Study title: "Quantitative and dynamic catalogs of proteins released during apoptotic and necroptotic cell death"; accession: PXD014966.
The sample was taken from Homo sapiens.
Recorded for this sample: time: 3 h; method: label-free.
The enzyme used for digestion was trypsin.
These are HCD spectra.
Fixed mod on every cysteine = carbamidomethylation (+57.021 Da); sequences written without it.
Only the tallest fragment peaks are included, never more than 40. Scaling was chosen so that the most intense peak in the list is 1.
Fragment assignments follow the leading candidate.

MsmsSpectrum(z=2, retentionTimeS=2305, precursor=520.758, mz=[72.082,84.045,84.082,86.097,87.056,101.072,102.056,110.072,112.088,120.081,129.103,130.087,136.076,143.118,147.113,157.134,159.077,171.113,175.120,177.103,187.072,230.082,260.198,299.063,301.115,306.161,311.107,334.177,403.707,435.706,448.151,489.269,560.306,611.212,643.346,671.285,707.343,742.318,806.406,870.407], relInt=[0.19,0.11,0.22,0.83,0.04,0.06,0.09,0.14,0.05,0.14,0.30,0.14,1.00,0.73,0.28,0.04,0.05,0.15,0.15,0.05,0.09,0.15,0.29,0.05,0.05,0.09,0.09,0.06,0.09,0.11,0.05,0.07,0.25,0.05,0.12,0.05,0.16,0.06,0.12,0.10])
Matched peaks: {"147.113": "y1 +K", "260.198": "y2 +L", "489.269": "y4 +ND", "560.306": "y5 +A", "707.343": "y6 +M(ox)", "870.407": "y7 +Y", "435.706": "y7²⁺", "171.113": "b2 +GL", "334.177": "b3 +Y", "129.103": "y1-H2O", "130.087": "y1-NH3", "643.346": "y6-CH4SO", "806.406": "y7-CH4SO", "403.707": "y7-CH4SO²⁺", "143.118": "a2", "301.115": "int. AND", "311.107": "int. YM(ox)", "448.151": "int. M(ox)AND", "84.082": "immonium K-NH3", "86.097": "immonium L/I", "87.056": "immonium N", "136.076": "immonium Y"}
Top candidate: GLYM(ox)ANDLK (confidence 0.99)
Modified residues: oxidation on M4
Elemental formula: C45H73N11O15S
Theoretical neutral mass: 1039.5008 Da
Share of listed intensity explained: 76%
Observed mass: 1039.501 Da
Stretches of unproven order: G1-L2, N6-D7